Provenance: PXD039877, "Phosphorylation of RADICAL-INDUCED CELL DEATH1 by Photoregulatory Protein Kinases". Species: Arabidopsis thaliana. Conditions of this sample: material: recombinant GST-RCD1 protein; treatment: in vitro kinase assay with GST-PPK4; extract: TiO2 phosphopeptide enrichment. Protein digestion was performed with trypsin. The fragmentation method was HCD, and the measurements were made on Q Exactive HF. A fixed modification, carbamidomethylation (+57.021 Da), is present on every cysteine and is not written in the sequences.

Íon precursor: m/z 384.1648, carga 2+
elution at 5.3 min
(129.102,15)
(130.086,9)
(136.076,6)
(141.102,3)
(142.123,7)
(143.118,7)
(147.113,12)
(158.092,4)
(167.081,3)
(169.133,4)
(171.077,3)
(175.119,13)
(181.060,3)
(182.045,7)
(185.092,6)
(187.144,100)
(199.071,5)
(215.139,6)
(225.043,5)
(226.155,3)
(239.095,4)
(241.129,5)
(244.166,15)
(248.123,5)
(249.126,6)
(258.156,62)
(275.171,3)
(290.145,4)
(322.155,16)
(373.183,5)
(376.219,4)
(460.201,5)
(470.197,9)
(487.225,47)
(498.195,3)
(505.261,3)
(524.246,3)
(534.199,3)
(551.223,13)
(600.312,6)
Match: DM(ox)ETGAK [moderate, 75%]
Precursor neutral mass: 766.315 Da
Labelled peaks: y1-H2O = 129.102, y1-NH3 = 130.086, y1 = 147.113, b2-CH4SO = 199.071, y3 = 275.171, y4 = 376.219, y5 = 505.261